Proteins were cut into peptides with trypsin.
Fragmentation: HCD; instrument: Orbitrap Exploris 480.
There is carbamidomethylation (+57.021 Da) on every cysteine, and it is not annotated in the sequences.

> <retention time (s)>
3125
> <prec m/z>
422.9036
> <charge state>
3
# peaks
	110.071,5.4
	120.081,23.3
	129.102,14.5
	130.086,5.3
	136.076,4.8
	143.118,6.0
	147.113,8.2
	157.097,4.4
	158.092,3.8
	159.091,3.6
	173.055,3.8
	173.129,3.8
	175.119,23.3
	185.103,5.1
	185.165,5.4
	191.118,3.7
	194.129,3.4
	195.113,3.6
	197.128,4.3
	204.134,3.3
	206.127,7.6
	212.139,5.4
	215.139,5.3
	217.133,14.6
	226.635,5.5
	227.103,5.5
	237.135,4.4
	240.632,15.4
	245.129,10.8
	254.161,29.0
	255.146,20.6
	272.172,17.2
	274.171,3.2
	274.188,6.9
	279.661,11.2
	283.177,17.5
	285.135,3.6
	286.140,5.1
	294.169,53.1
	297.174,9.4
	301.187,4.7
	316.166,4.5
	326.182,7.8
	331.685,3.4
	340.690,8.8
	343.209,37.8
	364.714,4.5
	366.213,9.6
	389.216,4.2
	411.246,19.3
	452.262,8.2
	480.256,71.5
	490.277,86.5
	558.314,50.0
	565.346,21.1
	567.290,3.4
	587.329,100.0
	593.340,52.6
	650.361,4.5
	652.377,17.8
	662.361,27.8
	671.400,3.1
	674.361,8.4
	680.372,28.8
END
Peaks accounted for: 120.081 = F immonium; 158.092 = y1-NH3+; 175.119 = y1+; 217.133 = internal PF-CO; 227.103 = internal PE; 237.135 = b2-NH3+; 240.632 = b4++; 245.129 = internal PF; 254.161 = b2+; 255.146 = y2-NH3+; 272.172 = y2+; 294.169 = y5++; 297.174 = b5++; 316.166 = internal PFA; 326.182 = y3-NH3+; 331.685 = b6-H2O++; 340.690 = b6++; 343.209 = y3+; 389.216 = b7++; 452.262 = a4+; 480.256 = b4+; 490.277 = y4+; 565.346 = a5+; 587.329 = y5+; 593.340 = b5+; 652.377 = a6+; 662.361 = b6-H2O+; 674.361 = y6+; 680.372 = b6+
Suggested sequence: PRPELSPFAPR
Assignment confidence: 0.99
Not ruled out: none in contention
Molecular formula: C58H91N17O15; Calculated monoisotopic mass: 1265.6881 Da; Neutral mass: 1265.689 Da; Residues whose order the peaks leave open: P1-R2, P3-E4